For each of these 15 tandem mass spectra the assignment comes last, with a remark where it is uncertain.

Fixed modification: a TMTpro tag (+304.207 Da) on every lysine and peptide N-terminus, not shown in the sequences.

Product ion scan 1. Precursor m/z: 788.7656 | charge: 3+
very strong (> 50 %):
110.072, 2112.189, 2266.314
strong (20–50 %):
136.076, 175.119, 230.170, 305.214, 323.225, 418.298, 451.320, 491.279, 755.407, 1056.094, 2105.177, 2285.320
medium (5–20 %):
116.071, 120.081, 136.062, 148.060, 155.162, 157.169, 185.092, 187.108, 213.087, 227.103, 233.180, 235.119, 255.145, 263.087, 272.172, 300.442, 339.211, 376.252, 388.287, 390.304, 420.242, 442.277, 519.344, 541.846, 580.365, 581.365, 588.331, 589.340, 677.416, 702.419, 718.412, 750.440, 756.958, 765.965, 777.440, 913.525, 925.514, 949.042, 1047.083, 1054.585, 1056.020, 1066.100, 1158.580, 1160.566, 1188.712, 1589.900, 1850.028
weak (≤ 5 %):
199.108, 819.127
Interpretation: ITSAFS[Phospho]SVKPSEAVPR [toss-up] or ITSAFSS[Phospho]VKPSEAVPR [toss-up]
Localization is not certain.
Protein's organism: Homo sapiens
Fragment ions under the best match:
m/z 120.081: imm F
m/z 175.119: y1
m/z 255.145: y2-NH3
m/z 272.172: y2
m/z 305.214: tag ion
m/z 390.304: a1
m/z 418.298: b1
m/z 442.277: y4
m/z 519.344: b2
m/z 677.416: b4
m/z 755.407: y7
m/z 1589.900: y12-H3PO4

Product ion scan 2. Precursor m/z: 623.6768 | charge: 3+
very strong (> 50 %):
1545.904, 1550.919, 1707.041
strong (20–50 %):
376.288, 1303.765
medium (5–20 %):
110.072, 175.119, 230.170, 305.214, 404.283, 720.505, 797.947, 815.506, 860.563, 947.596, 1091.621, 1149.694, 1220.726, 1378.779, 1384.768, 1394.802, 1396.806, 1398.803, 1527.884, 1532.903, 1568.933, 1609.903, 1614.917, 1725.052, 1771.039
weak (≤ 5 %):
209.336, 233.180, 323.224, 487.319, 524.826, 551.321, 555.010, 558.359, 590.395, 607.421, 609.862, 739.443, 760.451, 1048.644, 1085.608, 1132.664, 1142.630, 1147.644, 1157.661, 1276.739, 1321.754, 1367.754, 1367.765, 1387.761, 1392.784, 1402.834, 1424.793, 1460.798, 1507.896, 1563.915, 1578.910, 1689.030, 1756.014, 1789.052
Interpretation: VM[Oxidation]ATTSAS[Phospho]LKR [likely] or VM[Oxidation]ATTS[Phospho]ASLKR [long shot]
Localization is not certain.
Protein's organism: Homo sapiens
Fragment ions under the best match:
m/z 175.119: y1
m/z 305.214: tag ion
m/z 376.288: a1
m/z 404.283: b1
m/z 487.319: b2-CH4SO
m/z 524.826: y7-H3PO4^2
m/z 551.321: b2
m/z 558.359: b3-CH4SO
m/z 590.395: y2-NH3
m/z 607.421: y2
m/z 720.505: y3
m/z 760.451: b5-CH4SO
m/z 860.563: y5-H3PO4
m/z 947.596: y6-H3PO4
m/z 1048.644: y7-H3PO4
m/z 1149.694: y8-H3PO4
m/z 1220.726: y9-H3PO4
m/z 1367.765: y10-H3PO4

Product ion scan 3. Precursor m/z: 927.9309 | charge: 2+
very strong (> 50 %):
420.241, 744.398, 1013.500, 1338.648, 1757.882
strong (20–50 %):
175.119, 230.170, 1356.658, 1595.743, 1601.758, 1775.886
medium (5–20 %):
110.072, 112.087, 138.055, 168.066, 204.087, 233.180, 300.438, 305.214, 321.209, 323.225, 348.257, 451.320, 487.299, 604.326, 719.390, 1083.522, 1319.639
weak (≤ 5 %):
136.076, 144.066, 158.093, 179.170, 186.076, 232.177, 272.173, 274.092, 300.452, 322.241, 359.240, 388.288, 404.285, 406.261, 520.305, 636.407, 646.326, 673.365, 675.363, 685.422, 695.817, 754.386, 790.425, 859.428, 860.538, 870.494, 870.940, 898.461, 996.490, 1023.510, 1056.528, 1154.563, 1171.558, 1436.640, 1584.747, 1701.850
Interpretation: DPSAS[Phospho]PGDAGEQAIR [near certain]
Modified residues: phosphorylation on S5; Elemental formula: C67[13C]7H121N20[15N]2O31P; Calculated monoisotopic mass: 1853.8481 Da; Protein's organism: Homo sapiens; Residues whose order the peaks leave open: P2-S3, P6-G7, G10-E11, A13-I14
Fragment ions:
m/z 112.087: imm R-NH3
m/z 158.093: y1-NH3
m/z 175.119: y1
m/z 305.214: tag ion
m/z 359.240: y3
m/z 420.241: b1
m/z 487.299: y4
m/z 604.326: b3
m/z 673.365: y6
m/z 675.363: b4
m/z 744.398: y7
m/z 859.428: y8
m/z 898.461: b7-H3PO4
m/z 1013.500: y10

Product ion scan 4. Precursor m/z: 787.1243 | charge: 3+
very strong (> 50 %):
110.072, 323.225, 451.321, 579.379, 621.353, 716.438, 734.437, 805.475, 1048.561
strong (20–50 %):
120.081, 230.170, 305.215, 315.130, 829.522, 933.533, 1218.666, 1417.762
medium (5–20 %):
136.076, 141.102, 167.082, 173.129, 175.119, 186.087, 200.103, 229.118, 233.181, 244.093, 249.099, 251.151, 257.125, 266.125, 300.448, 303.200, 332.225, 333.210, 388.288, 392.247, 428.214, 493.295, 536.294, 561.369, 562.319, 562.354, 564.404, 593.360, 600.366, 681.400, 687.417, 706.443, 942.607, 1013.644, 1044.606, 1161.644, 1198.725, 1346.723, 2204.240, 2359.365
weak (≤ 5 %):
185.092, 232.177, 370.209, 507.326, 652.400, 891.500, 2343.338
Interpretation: STQLAQDIGQALLHQK [near certain]
Modified residues: only the fixed ones; Elemental formula: C91[13C]14H177N25[15N]4O31; Calculated monoisotopic mass: 2358.3516 Da; Protein's organism: Homo sapiens; Residues whose order the peaks leave open: none
Fragment ions:
m/z 110.072: imm H
m/z 186.087: internal-GQ
m/z 200.103: internal-AQ
m/z 229.118: internal-DI
m/z 244.093: internal-QD
m/z 251.151: internal-LH
m/z 257.125: internal-GQA
m/z 266.125: internal-HQ
m/z 305.215: tag ion
m/z 315.130: internal-AQD
m/z 370.209: internal-IGQA
m/z 392.247: b1
m/z 428.214: internal-LAQD
m/z 451.321: y1
m/z 493.295: b2
m/z 507.326: y6^2
m/z 561.369: y2-H2O
m/z 562.354: y2-NH3
m/z 579.379: y2
m/z 593.360: a3
m/z 621.353: b3
m/z 706.443: a4
m/z 716.438: y3
m/z 734.437: b4
m/z 805.475: b5
m/z 829.522: y4
m/z 933.533: b6
m/z 942.607: y5
m/z 1013.644: y6
m/z 1048.561: b7
m/z 1161.644: b8
m/z 1198.725: y8
m/z 1218.666: b9
m/z 1346.723: b10
m/z 1417.762: b11
m/z 2359.365: prec

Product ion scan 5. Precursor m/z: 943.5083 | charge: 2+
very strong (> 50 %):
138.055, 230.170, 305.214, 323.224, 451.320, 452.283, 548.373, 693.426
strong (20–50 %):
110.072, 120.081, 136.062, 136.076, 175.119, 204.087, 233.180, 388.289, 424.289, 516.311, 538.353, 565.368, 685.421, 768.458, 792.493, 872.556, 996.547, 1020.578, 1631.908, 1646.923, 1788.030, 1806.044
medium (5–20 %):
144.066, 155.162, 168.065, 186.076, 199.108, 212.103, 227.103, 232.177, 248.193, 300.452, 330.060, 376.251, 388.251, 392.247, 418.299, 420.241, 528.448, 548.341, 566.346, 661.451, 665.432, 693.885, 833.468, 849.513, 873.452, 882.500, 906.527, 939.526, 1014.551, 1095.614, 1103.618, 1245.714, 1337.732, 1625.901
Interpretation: FLQVGGNT[Phospho]FSK [near certain]
Modified residues: phosphorylation on T8; Elemental formula: C71[13C]14H135N16[15N]4O25P; Calculated monoisotopic mass: 1884.9996 Da; Protein's organism: Homo sapiens; Residues whose order the peaks leave open: G6-N7
Fragment ions:
m/z 120.081: imm F
m/z 305.214: tag ion
m/z 424.289: a1
m/z 451.320: y1
m/z 452.283: b1
m/z 538.353: y2
m/z 565.368: b2
m/z 665.432: a3
m/z 685.421: y3
m/z 693.426: b3
m/z 768.458: y4-H3PO4
m/z 792.493: b4
m/z 849.513: b5
m/z 882.500: y5-H3PO4
m/z 939.526: y6-H3PO4
m/z 996.547: y7-H3PO4
m/z 1020.578: b7
m/z 1095.614: y8-H3PO4
m/z 1103.618: b8-H3PO4

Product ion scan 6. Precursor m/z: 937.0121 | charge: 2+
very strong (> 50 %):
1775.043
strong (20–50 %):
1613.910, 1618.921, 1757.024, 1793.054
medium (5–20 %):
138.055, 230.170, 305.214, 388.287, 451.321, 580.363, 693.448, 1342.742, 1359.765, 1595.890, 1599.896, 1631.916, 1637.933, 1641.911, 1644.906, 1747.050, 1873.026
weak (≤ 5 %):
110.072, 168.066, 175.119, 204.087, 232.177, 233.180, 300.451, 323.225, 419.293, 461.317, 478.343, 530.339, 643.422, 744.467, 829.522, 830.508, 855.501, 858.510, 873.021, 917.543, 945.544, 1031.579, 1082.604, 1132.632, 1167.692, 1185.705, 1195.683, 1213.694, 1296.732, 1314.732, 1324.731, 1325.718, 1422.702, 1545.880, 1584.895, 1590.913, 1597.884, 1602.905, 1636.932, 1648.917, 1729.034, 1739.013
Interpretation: RS[Phospho]LTNSHLEK [very likely]
Modified residues: phosphorylation on S2; Elemental formula: C65[13C]14H136N19[15N]4O26P; Calculated monoisotopic mass: 1872.0116 Da; Protein's organism: Homo sapiens; Residues whose order the peaks leave open: S2-L3
Fragment ions:
m/z 110.072: imm H
m/z 305.214: tag ion
m/z 451.321: y1
m/z 461.317: b1
m/z 530.339: b2-H3PO4
m/z 580.363: y2
m/z 643.422: b3-H3PO4
m/z 693.448: y3
m/z 744.467: b4-H3PO4
m/z 830.508: y4
m/z 858.510: b5-H3PO4
m/z 917.543: y5
m/z 945.544: b6-H3PO4
m/z 1031.579: y6
m/z 1082.604: b7-H3PO4
m/z 1132.632: y7
m/z 1195.683: b8-H3PO4
m/z 1314.732: y9-H3PO4
m/z 1324.731: b9-H3PO4
m/z 1422.702: b9
m/z 1873.026: prec

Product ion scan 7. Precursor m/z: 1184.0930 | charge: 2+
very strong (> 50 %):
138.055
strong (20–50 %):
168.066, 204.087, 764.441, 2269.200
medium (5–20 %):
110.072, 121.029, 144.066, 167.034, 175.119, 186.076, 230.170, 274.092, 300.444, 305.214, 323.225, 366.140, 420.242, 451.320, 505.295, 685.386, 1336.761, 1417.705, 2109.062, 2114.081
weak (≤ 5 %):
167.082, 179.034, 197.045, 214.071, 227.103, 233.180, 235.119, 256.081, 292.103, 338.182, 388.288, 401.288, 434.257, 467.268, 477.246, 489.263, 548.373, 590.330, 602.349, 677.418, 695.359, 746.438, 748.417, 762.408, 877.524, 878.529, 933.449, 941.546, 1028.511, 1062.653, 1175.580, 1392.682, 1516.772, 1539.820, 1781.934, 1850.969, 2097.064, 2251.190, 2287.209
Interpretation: DS[Phospho]LESDSSTAIIPHELIR [likely] or DSLES[Phospho]DSSTAIIPHELIR [long shot]
Localization is not certain.
Protein's organism: Homo sapiens
Fragment ions under the best match:
m/z 110.072: imm H
m/z 175.119: y1
m/z 305.214: tag ion
m/z 401.288: y3
m/z 420.242: b1
m/z 489.263: b2-H3PO4
m/z 602.349: b3-H3PO4
m/z 746.438: y6-H2O
m/z 764.441: y6
m/z 877.524: y7
m/z 878.529: y7 M+1
m/z 933.449: b6-H3PO4
m/z 1175.580: prec-NH3^2
m/z 1336.761: y12
m/z 1392.682: b11-H3PO4

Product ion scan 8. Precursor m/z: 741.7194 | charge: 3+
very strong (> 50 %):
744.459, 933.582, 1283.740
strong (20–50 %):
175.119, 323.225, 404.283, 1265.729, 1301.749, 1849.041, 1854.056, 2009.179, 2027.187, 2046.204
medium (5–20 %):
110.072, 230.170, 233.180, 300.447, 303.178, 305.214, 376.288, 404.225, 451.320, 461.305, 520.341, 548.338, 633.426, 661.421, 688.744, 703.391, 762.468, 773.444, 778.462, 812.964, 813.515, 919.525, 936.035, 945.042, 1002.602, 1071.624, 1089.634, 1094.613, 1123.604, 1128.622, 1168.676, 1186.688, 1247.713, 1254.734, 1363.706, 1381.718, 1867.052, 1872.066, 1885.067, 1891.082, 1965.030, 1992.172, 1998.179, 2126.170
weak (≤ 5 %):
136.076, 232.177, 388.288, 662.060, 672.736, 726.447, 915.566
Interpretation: VGSLT[Phospho]PPSS[Phospho]PKTQR [very likely]
Modified residues: phosphorylation on T5 and phosphorylation on S9; Elemental formula: C78[13C]14H159N21[15N]4O33P2; Calculated monoisotopic mass: 2222.1358 Da; Protein's organism: Homo sapiens; Residues whose order the peaks leave open: P6-S9, P10-K11
Fragment ions:
m/z 175.119: y1
m/z 303.178: y2
m/z 305.214: tag ion
m/z 376.288: a1
m/z 404.225: y3
m/z 404.283: b1
m/z 461.305: b2
m/z 520.341: a3
m/z 548.338: b3
m/z 633.426: a4
m/z 661.421: b4
m/z 744.459: b5-H3PO4
m/z 915.566: y5-H2O
m/z 933.582: y5
m/z 1002.602: y6-H3PO4
m/z 1089.634: y7-H3PO4
m/z 1186.688: y8-H3PO4
m/z 1283.740: y9-H3PO4
m/z 1363.706: y9-H2O
m/z 1381.718: y9

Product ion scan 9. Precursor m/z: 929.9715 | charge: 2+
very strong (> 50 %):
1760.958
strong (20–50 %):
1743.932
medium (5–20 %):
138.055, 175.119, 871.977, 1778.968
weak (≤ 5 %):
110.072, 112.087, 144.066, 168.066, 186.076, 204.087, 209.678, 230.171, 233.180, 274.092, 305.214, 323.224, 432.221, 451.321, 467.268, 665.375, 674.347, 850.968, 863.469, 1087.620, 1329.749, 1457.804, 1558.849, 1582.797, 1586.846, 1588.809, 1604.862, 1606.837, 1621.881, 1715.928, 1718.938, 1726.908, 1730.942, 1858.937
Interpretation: S[Phospho]RLNATASLEQER [toss-up] or SRLNATAS[Phospho]LEQER [long shot] or SRLNAT[Phospho]ASLEQER [long shot]
Localization is not certain.
Protein's organism: Homo sapiens
Fragment ions under the best match:
m/z 112.087: imm R-NH3
m/z 175.119: y1
m/z 305.214: tag ion
m/z 432.221: y3
m/z 665.375: b10-H3PO4^2
m/z 674.347: y5
m/z 1087.620: b8-H3PO4
m/z 1329.749: b10-H3PO4
m/z 1457.804: b11-H3PO4
m/z 1586.846: b12-H3PO4
m/z 1858.937: prec

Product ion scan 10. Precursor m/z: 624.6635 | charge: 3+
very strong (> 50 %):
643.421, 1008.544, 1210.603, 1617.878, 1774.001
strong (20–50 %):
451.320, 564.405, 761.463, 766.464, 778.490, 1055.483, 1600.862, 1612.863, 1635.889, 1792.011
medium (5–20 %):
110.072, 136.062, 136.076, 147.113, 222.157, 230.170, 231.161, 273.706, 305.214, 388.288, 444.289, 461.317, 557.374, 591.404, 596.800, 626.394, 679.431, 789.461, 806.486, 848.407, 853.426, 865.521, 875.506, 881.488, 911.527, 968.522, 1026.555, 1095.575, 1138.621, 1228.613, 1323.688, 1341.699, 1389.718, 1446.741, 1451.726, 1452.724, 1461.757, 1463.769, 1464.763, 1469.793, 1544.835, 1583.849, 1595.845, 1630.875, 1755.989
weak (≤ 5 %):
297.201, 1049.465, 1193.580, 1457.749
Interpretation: RLS[Phospho]YSDSDLK [very likely]
Modified residues: phosphorylation on S3; Elemental formula: C66[13C]14H133N16[15N]4O28P; Calculated monoisotopic mass: 1870.9687 Da; Protein's organism: Homo sapiens; Residues whose order the peaks leave open: L2-Y4
Fragment ions:
m/z 136.076: imm Y
m/z 231.161: b1^2
m/z 305.214: tag ion
m/z 451.320: y1
m/z 461.317: b1
m/z 557.374: b2-NH3
m/z 564.405: y2
m/z 643.421: b3-H3PO4
m/z 679.431: y3
m/z 766.464: y4
m/z 806.486: b4-H3PO4
m/z 881.488: y5
m/z 968.522: y6
m/z 1008.544: b6-H3PO4
m/z 1095.575: b7-H3PO4
m/z 1210.603: b8-H3PO4
m/z 1323.688: b9-H3PO4

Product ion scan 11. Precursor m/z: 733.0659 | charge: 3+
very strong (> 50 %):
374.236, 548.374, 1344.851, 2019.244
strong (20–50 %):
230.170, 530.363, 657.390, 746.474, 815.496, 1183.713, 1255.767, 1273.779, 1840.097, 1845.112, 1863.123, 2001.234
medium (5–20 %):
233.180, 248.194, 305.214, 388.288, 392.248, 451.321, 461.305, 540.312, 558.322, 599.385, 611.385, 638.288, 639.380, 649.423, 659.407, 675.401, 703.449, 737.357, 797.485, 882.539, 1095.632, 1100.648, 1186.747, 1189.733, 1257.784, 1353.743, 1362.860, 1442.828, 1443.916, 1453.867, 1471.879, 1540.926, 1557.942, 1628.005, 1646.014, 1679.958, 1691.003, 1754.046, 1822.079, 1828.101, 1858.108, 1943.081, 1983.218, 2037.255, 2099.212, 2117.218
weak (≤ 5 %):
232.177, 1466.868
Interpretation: S[Phospho]PSVPKS[Phospho]PTPK [near certain]
Modified residues: phosphorylation on S1 and phosphorylation on S7; Elemental formula: C74[13C]21H162N16[15N]6O31P2; Calculated monoisotopic mass: 2196.1778 Da; Protein's organism: Homo sapiens; Residues whose order the peaks leave open: S1-V4, P5-S7
Fragment ions:
m/z 305.214: tag ion
m/z 451.321: y1
m/z 530.363: y2-H2O
m/z 548.374: y2
m/z 558.322: b3-H3PO4
m/z 638.288: b3-H2O
m/z 649.423: y3
m/z 657.390: b4-H3PO4
m/z 737.357: b4-H2O
m/z 746.474: y4
m/z 815.496: y5-H3PO4
m/z 1186.747: b6-H3PO4
m/z 1344.851: y7-H3PO4
m/z 1353.743: b7-H3PO4
m/z 1442.828: y7
m/z 1443.916: y8-H3PO4
m/z 1628.005: y10-H3PO4

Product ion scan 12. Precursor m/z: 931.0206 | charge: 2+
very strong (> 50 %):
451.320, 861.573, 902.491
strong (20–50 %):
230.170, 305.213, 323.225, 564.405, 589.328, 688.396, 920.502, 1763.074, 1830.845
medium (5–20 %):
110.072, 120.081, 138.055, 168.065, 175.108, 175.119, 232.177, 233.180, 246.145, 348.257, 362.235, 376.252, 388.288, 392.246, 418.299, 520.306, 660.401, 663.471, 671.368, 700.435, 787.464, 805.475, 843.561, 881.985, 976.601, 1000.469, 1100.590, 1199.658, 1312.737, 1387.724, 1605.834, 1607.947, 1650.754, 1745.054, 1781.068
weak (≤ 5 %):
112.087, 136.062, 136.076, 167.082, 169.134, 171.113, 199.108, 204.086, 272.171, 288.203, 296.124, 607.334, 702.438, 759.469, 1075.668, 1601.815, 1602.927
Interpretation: SQS[Phospho]VVDPTVLK [near certain]
Modified residues: phosphorylation on S3; Elemental formula: C67[13C]14H140N15[15N]4O27P; Calculated monoisotopic mass: 1860.0255 Da; Protein's organism: Homo sapiens; Residues whose order the peaks leave open: S3-V4, P7-T8
Fragment ions:
m/z 171.113: internal-PT-CO
m/z 199.108: internal-PT
m/z 305.213: tag ion
m/z 392.246: b1
m/z 451.320: y1
m/z 520.306: b2
m/z 564.405: y2
m/z 589.328: b3-H3PO4
m/z 663.471: y3
m/z 671.368: y9^2
m/z 688.396: b4-H3PO4
m/z 787.464: b5-H3PO4
m/z 843.561: y5-H2O
m/z 861.573: y5
m/z 902.491: b6-H3PO4
m/z 976.601: y6
m/z 1000.469: b6
m/z 1075.668: y7
m/z 1100.590: b8-H3PO4
m/z 1199.658: b9-H3PO4
m/z 1312.737: b10-H3PO4

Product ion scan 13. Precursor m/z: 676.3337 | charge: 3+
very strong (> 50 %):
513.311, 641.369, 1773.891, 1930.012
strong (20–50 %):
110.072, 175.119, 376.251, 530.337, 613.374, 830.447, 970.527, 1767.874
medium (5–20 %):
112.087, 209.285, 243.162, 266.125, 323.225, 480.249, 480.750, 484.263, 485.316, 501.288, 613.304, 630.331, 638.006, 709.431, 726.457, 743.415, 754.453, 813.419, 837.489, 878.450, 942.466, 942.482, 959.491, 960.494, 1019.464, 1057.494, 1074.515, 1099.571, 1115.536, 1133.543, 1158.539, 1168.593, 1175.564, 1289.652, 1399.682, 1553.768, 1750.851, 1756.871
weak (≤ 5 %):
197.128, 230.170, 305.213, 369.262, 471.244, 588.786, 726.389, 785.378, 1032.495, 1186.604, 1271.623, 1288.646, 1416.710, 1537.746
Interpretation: AHQITDESLES[Phospho]TRR [toss-up] or AHQITDESLEST[Phospho]RR [toss-up]
Localization is not certain.
Protein's organism: Homo sapiens
Fragment ions under the best match:
m/z 110.072: imm H
m/z 112.087: imm R-NH3
m/z 175.119: y1
m/z 266.125: internal-HQ
m/z 305.213: tag ion
m/z 376.251: b1
m/z 480.249: y8-H3PO4^2
m/z 480.750: y8-H3PO4^2 M+1
m/z 485.316: a2
m/z 501.288: y4-H3PO4
m/z 513.311: b2
m/z 613.374: a3
m/z 630.331: y5-H3PO4
m/z 641.369: b3
m/z 726.457: a4
m/z 743.415: y6-H3PO4
m/z 754.453: b4
m/z 830.447: y7-H3PO4
m/z 837.489: b5-H2O
m/z 959.491: y8-H3PO4
m/z 960.494: y8-H3PO4 M+1
m/z 970.527: b6
m/z 1074.515: y9-H3PO4
m/z 1099.571: b7
m/z 1168.593: b8-H2O
m/z 1175.564: y10-H3PO4
m/z 1186.604: b8
m/z 1288.646: y11-H3PO4
m/z 1289.652: y11-H3PO4 M+1
m/z 1416.710: y12-H3PO4
m/z 1553.768: y13-H3PO4

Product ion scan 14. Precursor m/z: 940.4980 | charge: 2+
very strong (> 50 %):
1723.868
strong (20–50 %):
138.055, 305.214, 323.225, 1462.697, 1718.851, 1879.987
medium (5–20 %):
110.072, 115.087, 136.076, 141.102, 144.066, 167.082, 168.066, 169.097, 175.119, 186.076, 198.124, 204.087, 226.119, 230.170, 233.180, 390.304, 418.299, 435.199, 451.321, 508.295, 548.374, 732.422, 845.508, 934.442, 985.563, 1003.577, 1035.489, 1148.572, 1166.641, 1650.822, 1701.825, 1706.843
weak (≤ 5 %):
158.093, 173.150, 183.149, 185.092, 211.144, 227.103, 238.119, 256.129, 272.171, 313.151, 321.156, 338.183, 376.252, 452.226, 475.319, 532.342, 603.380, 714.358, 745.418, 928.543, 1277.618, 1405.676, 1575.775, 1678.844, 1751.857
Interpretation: IGGAEITGYYVNYR [near certain]
Modified residues: only the fixed ones; Elemental formula: C80[13C]7H131N19[15N]2O25; Calculated monoisotopic mass: 1878.9801 Da; Protein's organism: Homo sapiens; Residues whose order the peaks leave open: Y10-V11
Fragment ions:
m/z 136.076: imm Y
m/z 158.093: y1-NH3
m/z 175.119: y1
m/z 305.214: tag ion
m/z 321.156: y2-NH3
m/z 338.183: y2
m/z 390.304: a1
m/z 418.299: b1
m/z 435.199: y3-NH3
m/z 452.226: y3
m/z 475.319: b2
m/z 532.342: b3
m/z 603.380: b4
m/z 714.358: y5
m/z 732.422: b5
m/z 845.508: b6
m/z 928.543: b7-H2O
m/z 934.442: y7
m/z 985.563: b8-H2O
m/z 1003.577: b8
m/z 1035.489: y8
m/z 1148.572: y9
m/z 1166.641: b9
m/z 1277.618: y10
m/z 1405.676: y12
m/z 1462.697: y13
m/z 1879.987: prec

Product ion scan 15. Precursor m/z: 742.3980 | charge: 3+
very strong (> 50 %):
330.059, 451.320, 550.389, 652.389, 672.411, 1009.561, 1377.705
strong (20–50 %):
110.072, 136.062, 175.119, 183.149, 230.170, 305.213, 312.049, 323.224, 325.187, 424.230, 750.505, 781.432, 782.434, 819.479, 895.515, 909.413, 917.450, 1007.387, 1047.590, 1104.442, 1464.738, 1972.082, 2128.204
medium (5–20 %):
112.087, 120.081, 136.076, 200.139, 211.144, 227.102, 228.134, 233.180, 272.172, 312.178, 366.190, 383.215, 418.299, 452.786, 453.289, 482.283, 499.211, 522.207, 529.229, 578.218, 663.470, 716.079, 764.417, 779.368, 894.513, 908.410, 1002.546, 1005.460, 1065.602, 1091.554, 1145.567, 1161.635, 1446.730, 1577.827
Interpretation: RQT[Phospho]FIDNTDSIVK [near certain]
Modified residues: phosphorylation on T3; Elemental formula: C82[13C]14H160N21[15N]4O32P; Calculated monoisotopic mass: 2224.1750 Da; Protein's organism: Homo sapiens; Residues whose order the peaks leave open: R1-F4, I5-D6, N7-D9
Fragment ions:
m/z 112.087: imm R-NH3
m/z 120.081: imm F
m/z 305.213: tag ion
m/z 451.320: y1
m/z 550.389: y2
m/z 663.470: y3
m/z 672.411: b3-H3PO4
m/z 750.505: y4
m/z 819.479: b4-H3PO4
m/z 917.450: b4
m/z 1047.590: b6-H3PO4
m/z 1145.567: b6
m/z 1161.635: b7-H3PO4
m/z 1377.705: b9-H3PO4
m/z 1464.738: b10-H3PO4
m/z 1577.827: b11-H3PO4

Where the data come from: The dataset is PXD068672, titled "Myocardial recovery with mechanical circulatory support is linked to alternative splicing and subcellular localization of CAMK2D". Sample origin: Homo sapiens. SP3 digestion with Lys-C/trypsin, serial TiO2 then Fe-NTA phosphopeptide enrichment, TMTpro labelling, high-pH reversed-phase fractionation into 12 fractions, nanoLC C18 on Q Exactive HF-X, MS2 by HCD. Digested with trypsin. Spectrometer: Q Exactive HF-X. Fragment m/z values are singly charged equivalents where a charge could be assigned, and as recorded otherwise.